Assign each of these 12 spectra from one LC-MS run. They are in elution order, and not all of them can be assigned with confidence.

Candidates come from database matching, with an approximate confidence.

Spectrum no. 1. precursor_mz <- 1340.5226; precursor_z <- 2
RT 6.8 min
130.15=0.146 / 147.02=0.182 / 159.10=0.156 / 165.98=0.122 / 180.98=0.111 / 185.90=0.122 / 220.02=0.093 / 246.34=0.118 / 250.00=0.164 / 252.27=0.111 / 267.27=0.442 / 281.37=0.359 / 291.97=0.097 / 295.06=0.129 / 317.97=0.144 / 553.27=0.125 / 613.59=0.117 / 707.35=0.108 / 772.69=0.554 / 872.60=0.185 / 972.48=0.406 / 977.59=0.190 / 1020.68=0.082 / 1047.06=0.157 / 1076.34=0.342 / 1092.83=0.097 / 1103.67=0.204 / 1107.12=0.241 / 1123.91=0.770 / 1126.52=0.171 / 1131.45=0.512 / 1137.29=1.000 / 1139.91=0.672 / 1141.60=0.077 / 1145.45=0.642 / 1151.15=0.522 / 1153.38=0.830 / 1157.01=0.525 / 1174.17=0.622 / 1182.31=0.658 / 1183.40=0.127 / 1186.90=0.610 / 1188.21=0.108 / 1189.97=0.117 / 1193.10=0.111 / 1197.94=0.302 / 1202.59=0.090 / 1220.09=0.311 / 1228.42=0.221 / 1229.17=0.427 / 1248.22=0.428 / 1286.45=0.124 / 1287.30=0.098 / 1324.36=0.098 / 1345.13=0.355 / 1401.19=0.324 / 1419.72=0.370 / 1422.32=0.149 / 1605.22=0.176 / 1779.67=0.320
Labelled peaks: nothing assigned
Candidate peptides: unknown

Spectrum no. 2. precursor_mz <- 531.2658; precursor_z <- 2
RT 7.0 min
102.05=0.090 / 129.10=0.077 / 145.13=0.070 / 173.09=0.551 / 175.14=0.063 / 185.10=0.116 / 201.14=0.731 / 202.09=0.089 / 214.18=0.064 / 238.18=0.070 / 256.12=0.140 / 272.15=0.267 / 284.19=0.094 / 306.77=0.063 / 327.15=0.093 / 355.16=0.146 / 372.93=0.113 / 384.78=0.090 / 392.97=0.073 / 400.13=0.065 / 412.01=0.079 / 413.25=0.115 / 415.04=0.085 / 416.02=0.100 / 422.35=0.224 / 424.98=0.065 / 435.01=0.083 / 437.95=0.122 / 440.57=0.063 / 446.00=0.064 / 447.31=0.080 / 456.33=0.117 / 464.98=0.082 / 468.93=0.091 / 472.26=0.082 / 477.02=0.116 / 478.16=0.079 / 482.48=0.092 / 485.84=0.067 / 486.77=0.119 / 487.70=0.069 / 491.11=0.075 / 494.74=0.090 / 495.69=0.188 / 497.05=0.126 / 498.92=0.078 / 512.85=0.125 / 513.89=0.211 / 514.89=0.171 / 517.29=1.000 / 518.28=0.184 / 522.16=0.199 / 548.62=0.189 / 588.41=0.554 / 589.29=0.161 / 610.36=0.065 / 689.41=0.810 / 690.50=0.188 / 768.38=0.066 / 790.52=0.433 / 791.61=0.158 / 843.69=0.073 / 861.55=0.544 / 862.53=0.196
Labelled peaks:
| m/z | ion |
|---|---|
| 173.09 | a2 |
| 175.14 | y1 |
| 201.14 | b2 |
| 272.15 | b3 |
| 355.16 | b4-H2O |
| 456.33 | b5-H2O |
| 517.29 | y5 |
| 518.28 | y5 isotope |
| 522.16 | precursor-H2O(2+) |
| 588.41 | y6 |
| 589.29 | y6 isotope |
| 689.41 | y7 |
| 690.50 | y7 isotope |
| 790.52 | y8 |
| 791.61 | y8 isotope |
| 861.55 | y9 |
| 862.53 | y9 isotope |
Candidate peptides:
1) AEATTAPSASR (confidence 0.95)
Cleavages seen: 6 of 10 | From protein: ATP-dependent metallopeptidase HflB subfamily protein (TGRH88_057360, A0A7J6JTB3) | Organism: Toxoplasma gondii

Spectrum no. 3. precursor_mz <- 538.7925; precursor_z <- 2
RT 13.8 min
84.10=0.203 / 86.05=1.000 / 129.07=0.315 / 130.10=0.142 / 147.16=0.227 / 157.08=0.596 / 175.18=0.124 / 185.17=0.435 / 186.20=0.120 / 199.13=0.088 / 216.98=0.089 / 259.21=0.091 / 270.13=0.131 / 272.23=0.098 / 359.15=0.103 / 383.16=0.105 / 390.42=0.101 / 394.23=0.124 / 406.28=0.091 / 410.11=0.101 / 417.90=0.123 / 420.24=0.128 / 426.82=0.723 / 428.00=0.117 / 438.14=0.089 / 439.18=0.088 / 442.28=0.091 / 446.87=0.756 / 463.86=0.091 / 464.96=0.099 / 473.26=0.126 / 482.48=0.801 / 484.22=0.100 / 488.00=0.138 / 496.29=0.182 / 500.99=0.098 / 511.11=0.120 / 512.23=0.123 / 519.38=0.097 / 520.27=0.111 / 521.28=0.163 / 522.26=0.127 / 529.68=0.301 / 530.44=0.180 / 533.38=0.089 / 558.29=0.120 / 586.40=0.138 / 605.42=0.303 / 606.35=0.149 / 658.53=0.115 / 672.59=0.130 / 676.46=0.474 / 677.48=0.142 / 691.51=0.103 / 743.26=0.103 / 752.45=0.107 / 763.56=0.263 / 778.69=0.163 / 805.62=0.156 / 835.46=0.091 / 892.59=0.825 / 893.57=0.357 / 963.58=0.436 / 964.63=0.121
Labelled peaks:
| m/z | ion |
|---|---|
| 147.16 | y1 |
| 157.08 | a2 |
| 185.17 | b2 |
| 272.23 | b3 |
| 420.24 | y3 |
| 446.87 | y8(2+) |
| 482.48 | y9(2+) |
| 529.68 | precursor-H2O(2+) |
| 605.42 | y5 |
| 606.35 | y5 isotope |
| 676.46 | y6 |
| 677.48 | y6 isotope |
| 752.45 | b8-H2O |
| 805.62 | y7 |
| 892.59 | y8 |
| 893.57 | y8 isotope |
| 963.58 | y9 |
| 964.63 | y9 isotope |
Candidate peptides:
1) IASEAGKLC[Carbamidomethyl]K (confidence 0.99)
Cleavages seen: 7 of 9 | From protein: Histone H2B (TGME49_305160, A0A125YHE2) | Organism: Toxoplasma gondii

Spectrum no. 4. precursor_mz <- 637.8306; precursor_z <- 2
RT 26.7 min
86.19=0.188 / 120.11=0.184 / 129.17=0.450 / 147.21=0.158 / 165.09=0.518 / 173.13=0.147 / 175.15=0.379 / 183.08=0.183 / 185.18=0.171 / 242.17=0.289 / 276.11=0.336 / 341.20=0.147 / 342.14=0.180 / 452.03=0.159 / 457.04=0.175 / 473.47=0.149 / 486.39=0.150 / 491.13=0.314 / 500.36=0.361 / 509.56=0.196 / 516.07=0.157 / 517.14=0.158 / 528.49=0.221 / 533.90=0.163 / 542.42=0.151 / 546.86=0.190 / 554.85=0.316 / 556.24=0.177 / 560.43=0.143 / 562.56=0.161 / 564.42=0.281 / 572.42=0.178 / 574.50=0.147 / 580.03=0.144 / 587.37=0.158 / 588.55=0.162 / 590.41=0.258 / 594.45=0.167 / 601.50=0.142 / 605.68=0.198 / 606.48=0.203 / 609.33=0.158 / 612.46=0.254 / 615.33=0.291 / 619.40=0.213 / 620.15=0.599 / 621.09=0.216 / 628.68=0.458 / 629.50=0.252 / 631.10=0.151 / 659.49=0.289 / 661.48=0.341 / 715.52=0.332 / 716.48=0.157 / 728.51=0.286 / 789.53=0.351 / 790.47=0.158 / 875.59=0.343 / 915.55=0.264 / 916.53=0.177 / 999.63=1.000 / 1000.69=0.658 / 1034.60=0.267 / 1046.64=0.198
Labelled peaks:
| m/z | ion |
|---|---|
| 86.19 | immonium L/I |
| 120.11 | a1 |
| 175.15 | y1 |
| 276.11 | b2 |
| 452.03 | y9(2+) |
| 486.39 | b4 |
| 491.13 | y5 |
| 500.36 | y10(2+) |
| 564.42 | y11(2+) |
| 572.42 | y6-H2O |
| 590.41 | y6 |
| 628.68 | precursor-H2O(2+) |
| 661.48 | y7 |
| 789.53 | y8 |
| 790.47 | y8 isotope |
| 999.63 | y10 |
| 1000.69 | y10 isotope |
Candidate peptides:
1) M[Oxidation]QPLQAVAASSR (confidence 0.95)
Cleavages seen: 8 of 11 | From protein: Transmembrane protein (TGME49_247770, A0A125YGP7) | Organism: Toxoplasma gondii

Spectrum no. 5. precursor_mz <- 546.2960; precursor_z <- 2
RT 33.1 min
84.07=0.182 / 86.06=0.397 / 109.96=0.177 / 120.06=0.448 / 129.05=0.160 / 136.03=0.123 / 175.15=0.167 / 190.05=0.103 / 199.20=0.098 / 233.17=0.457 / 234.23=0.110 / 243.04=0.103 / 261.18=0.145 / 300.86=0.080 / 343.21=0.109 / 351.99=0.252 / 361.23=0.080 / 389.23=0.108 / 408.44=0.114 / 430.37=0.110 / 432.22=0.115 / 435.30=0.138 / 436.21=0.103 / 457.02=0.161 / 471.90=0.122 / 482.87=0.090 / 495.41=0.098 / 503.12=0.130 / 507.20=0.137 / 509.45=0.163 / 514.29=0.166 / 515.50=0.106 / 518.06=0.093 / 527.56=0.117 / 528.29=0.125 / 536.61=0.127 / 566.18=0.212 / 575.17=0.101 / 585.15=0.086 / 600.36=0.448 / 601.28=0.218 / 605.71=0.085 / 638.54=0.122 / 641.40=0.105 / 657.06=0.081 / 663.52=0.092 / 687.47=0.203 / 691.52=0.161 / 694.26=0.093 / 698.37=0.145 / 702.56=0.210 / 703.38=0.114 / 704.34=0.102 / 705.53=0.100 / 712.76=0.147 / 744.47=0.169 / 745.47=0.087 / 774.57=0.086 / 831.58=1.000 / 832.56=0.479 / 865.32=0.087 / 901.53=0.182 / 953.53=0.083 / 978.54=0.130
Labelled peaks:
| m/z | ion |
|---|---|
| 120.06 | immonium F |
| 175.15 | y1 |
| 233.17 | a2 |
| 261.18 | b2 |
| 300.86 | y6(2+) |
| 343.21 | y3-H2O |
| 361.23 | y3 |
| 432.22 | y4 |
| 600.36 | y6 |
| 601.28 | y6 isotope |
| 687.47 | y7 |
| 744.47 | y8 |
| 745.47 | y8 isotope |
| 831.58 | y9 |
| 832.56 | y9 isotope |
| 978.54 | y10 |
Candidate peptides:
1) LFSGSPAASVR (confidence 0.99)
Cleavages seen: 8 of 10 | From protein: Non-specific serine/threonine protein kinase (TGME49_313900, S8GBZ5) | Organism: Toxoplasma gondii

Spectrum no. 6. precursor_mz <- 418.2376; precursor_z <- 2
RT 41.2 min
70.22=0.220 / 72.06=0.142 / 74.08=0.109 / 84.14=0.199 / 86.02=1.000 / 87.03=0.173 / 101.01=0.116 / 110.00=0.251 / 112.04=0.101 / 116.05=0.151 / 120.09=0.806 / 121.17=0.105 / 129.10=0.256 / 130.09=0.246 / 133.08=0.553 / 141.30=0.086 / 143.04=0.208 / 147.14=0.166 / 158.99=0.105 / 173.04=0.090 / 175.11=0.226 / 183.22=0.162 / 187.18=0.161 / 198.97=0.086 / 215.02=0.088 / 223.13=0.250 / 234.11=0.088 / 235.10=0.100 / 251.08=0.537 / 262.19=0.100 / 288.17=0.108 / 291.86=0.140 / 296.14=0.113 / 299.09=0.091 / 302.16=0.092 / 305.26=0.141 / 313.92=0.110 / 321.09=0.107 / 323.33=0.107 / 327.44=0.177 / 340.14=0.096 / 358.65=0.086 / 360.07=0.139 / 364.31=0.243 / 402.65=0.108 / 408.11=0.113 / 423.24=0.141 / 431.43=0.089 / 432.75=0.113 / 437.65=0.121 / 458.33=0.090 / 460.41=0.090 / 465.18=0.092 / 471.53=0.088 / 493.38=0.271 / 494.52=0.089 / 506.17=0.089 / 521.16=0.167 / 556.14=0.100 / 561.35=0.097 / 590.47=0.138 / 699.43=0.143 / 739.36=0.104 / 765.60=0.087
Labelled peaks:
| m/z | ion |
|---|---|
| 70.22 | immonium P |
| 110.00 | immonium H |
| 133.08 | y1 |
| 223.13 | a2 |
| 251.08 | b2 |
| 364.31 | b3 |
| 493.38 | b4 |
| 494.52 | b4 isotope |
| 590.47 | b5 |
Candidate peptides:
1) LHIEPLN (confidence 0.50)
2) anything else (confidence 0.50)

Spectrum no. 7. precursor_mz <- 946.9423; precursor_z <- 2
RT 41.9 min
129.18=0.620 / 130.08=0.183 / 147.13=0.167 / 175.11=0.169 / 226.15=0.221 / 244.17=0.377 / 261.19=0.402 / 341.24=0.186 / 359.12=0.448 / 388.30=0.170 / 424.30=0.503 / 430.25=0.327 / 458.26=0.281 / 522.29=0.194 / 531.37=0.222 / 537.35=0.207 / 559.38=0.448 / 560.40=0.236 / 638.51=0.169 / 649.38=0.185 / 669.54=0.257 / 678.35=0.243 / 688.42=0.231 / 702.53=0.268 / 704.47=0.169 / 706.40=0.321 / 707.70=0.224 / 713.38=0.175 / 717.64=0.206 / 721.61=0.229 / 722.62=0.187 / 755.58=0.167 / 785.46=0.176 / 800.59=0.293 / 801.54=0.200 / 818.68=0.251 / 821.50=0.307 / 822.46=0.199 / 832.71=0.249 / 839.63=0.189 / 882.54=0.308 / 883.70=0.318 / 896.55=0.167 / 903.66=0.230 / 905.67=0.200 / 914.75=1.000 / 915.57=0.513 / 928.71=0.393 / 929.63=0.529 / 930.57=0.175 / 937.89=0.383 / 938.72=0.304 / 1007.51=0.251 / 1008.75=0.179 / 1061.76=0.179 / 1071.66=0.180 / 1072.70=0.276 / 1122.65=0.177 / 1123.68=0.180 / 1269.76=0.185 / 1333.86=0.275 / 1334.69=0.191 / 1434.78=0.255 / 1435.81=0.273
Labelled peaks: nothing assigned
Candidate peptides: not identified

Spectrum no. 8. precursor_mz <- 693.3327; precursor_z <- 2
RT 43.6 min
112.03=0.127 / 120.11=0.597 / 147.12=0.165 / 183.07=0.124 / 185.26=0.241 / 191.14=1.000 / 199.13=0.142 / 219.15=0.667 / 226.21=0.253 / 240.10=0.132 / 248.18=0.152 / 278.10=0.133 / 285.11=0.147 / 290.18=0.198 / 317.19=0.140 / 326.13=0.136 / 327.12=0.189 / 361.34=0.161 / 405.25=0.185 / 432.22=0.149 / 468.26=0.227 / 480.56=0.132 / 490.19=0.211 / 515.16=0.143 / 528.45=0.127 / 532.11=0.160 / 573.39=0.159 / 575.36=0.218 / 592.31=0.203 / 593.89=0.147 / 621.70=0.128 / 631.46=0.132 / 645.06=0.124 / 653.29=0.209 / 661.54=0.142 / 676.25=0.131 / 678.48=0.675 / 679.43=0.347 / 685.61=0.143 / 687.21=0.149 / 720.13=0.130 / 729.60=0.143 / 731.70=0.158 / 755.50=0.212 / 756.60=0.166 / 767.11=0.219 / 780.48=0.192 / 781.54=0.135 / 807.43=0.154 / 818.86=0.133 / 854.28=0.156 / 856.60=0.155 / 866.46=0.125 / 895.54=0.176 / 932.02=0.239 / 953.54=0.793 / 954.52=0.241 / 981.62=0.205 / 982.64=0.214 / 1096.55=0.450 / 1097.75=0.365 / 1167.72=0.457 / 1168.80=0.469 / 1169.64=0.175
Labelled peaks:
| m/z | ion |
|---|---|
| 120.11 | immonium F |
| 147.12 | y1 |
| 191.14 | a2 |
| 219.15 | b2 |
| 248.18 | y2 |
| 290.18 | b3 |
| 405.25 | b4 |
| 468.26 | y4 |
| 678.48 | y6 |
| 679.43 | y6 isotope |
| 807.43 | y7 |
| 981.62 | y9 |
| 1096.55 | y10 |
| 1167.72 | y11 |
Candidate peptides:
1) AFADSSEPLGYTK (confidence 0.95)
Cleavages seen: 8 of 12 | From protein: Ribosomal protein L28, putative (TGME49_226280, A0A125YXA5) | Organism: Toxoplasma gondii

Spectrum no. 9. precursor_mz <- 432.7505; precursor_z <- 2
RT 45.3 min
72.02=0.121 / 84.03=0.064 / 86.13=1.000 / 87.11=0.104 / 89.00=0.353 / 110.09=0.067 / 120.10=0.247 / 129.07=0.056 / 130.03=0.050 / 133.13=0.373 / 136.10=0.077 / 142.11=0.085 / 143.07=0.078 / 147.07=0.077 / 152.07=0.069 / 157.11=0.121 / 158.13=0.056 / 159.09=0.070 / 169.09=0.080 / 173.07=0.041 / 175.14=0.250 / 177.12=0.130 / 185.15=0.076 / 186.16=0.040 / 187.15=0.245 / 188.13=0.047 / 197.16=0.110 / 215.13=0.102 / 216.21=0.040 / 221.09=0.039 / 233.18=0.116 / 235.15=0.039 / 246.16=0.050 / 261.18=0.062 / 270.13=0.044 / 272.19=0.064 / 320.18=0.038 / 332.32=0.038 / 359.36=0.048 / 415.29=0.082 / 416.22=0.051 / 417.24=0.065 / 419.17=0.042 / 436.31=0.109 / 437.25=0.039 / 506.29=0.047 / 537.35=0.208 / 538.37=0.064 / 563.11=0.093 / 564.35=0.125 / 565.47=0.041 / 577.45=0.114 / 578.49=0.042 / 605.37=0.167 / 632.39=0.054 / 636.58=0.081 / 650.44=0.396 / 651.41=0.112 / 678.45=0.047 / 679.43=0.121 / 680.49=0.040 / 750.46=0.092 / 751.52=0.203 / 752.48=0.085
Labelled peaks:
| m/z | ion |
|---|---|
| 120.10 | immonium F |
| 157.11 | y1-H2O |
| 175.14 | y1 |
| 187.15 | a2 |
| 197.16 | b2-H2O |
| 215.13 | b2 |
| 272.19 | y2-NH3 |
| 436.31 | y3 |
| 437.25 | y3 isotope |
| 537.35 | y4 |
| 538.37 | y4 isotope |
| 632.39 | y5-H2O |
| 650.44 | y5 |
| 651.41 | y5 isotope |
| 751.52 | y6 |
| 752.48 | y6 isotope |
Candidate peptides:
1) LTLTFNR (confidence 0.90)
Cleavages seen: 5 of 6

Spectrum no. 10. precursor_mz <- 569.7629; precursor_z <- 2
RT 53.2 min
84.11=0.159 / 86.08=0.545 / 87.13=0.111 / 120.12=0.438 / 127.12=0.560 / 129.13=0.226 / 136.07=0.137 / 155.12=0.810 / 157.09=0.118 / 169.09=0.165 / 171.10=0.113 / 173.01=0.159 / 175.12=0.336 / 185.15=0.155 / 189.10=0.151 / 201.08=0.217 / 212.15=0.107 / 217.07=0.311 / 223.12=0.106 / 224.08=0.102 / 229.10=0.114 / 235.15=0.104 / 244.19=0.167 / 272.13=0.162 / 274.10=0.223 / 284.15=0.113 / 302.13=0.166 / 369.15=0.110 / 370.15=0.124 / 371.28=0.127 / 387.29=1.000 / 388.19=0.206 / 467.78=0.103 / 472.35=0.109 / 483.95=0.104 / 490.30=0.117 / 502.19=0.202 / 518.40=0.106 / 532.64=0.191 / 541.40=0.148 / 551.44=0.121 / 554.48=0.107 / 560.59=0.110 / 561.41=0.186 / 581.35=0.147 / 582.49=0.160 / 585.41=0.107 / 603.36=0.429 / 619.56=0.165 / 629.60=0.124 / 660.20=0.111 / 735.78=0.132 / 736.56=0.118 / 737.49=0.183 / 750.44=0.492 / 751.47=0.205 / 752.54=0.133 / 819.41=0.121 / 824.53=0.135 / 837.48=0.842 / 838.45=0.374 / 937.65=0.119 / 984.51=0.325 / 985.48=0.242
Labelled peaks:
| m/z | ion |
|---|---|
| 120.12 | immonium F |
| 127.12 | a2 |
| 155.12 | b2 |
| 157.09 | y1-H2O |
| 175.12 | y1 |
| 284.15 | b3-H2O |
| 302.13 | b3 |
| 371.28 | b4-H2O |
| 387.29 | y3 |
| 388.19 | y3 isotope |
| 502.19 | y4 |
| 541.40 | y9(2+) |
| 603.36 | y5 |
| 750.44 | y6 |
| 751.47 | y6 isotope |
| 819.41 | y7-H2O |
| 837.48 | y7 |
| 838.45 | y7 isotope |
| 984.51 | y8 |
| 985.48 | y8 isotope |
Candidate peptides:
1) GPFSFTDPDR (confidence 0.99)
Cleavages seen: 8 of 9 | From protein: Uncharacterized protein (TGME49_234250, S8ETW5) | Organism: Toxoplasma gondii

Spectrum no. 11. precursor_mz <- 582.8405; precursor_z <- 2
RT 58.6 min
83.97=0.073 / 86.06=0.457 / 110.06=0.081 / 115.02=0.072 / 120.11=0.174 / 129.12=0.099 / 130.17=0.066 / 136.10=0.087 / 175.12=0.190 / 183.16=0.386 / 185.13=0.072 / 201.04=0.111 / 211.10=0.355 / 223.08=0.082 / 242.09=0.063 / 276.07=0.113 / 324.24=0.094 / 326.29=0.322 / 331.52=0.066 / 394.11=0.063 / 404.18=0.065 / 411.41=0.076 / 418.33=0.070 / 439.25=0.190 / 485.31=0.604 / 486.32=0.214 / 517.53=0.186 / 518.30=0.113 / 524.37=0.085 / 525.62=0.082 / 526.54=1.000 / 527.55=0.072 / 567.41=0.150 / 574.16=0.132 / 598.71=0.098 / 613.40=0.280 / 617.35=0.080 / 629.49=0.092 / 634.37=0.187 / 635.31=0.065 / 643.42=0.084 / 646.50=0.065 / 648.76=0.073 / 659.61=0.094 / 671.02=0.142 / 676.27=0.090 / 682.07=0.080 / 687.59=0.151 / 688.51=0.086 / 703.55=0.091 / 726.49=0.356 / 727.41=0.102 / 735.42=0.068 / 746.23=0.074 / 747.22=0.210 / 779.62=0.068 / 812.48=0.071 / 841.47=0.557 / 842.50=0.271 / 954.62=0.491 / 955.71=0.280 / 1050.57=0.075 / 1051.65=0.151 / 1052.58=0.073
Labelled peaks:
| m/z | ion |
|---|---|
| 175.12 | y1 |
| 183.16 | a2 |
| 211.10 | b2 |
| 324.24 | b3 |
| 411.41 | a4 |
| 439.25 | b4 |
| 485.31 | y4 |
| 486.32 | y4 isotope |
| 524.37 | a5 |
| 526.54 | y9(2+) |
| 574.16 | precursor-H2O(2+) |
| 613.40 | y5 |
| 726.49 | y6 |
| 727.41 | y6 isotope |
| 841.47 | y7 |
| 842.50 | y7 isotope |
| 954.62 | y8 |
| 955.71 | y8 isotope |
| 1051.65 | y9 |
| 1052.58 | y9 isotope |
Candidate peptides:
1) LPLDLQPNVR (confidence 0.98)
Cleavages seen: 7 of 9 | From protein: MutS domain protein (MSH1, S8FZK4) | Organism: Toxoplasma gondii

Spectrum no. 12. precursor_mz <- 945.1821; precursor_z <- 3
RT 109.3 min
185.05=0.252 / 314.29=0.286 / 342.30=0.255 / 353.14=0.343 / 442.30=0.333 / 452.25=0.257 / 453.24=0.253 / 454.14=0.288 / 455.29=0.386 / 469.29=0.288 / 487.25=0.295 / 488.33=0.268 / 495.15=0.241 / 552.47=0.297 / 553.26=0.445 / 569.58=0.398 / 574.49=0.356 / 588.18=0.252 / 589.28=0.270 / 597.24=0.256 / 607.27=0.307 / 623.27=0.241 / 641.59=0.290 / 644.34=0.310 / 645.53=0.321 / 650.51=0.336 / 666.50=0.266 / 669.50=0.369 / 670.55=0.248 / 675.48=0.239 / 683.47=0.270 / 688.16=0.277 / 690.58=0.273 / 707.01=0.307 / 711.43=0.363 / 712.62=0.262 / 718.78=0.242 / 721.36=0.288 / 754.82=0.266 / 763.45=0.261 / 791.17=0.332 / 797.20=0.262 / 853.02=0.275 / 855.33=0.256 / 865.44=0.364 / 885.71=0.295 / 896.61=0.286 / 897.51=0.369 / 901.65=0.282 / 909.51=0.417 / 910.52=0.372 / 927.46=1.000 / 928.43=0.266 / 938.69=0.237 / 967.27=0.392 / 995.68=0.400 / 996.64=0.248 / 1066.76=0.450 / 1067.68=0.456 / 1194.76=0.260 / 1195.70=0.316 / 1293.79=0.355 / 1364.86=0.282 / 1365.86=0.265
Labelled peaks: nothing assigned
Candidate peptides: unidentified

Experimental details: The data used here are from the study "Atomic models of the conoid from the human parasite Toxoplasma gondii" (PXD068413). The specimen is from Toxoplasma gondii. Digestion protease: trypsin. Note that the instrument was Orbitrap Eclipse. Expect fragment mass errors of up to 0.5 m/z.